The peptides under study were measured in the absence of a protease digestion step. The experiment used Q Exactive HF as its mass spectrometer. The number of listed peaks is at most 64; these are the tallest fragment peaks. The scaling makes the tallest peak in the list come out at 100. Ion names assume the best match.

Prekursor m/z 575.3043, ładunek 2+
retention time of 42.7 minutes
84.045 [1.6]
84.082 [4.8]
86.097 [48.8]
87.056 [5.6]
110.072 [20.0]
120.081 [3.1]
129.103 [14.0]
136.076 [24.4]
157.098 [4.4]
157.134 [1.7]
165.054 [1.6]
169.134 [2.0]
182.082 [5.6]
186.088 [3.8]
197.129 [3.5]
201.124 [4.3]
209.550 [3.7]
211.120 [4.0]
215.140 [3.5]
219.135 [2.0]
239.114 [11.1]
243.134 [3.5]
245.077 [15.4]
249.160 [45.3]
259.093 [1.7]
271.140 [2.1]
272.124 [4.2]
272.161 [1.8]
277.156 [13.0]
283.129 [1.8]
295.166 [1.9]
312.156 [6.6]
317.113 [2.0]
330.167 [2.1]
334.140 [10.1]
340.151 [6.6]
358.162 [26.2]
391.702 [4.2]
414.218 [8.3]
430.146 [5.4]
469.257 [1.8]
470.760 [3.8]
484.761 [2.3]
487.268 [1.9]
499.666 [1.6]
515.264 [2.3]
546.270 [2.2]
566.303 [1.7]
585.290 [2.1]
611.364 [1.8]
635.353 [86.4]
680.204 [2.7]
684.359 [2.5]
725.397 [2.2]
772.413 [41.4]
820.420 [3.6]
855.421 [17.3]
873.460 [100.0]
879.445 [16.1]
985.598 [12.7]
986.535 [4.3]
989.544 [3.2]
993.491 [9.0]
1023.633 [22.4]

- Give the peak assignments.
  [(182.082, "y1 +Y"), (283.129, "y2 +T"), (635.353, "y5 +PRV"), (772.413, "y6 +H"), (873.460, "y7 +T"), (277.156, "b2 +YI"), (515.264, "b4 +TH"), (249.160, "a2"), (487.268, "a4"), (566.303, "precursor-H2O++"), (197.129, "IT-H2O internal"), (201.124, "VT internal"), (211.120, "TH-CO internal"), (215.140, "IT internal"), (239.114, "TH internal"), (86.097, "imm. L/I"), (110.072, "imm. H"), (136.076, "imm. Y")]

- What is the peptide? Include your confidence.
  1) YITHPRVTY: secure

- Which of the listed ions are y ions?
  y1, y2, y5, y6 and y7.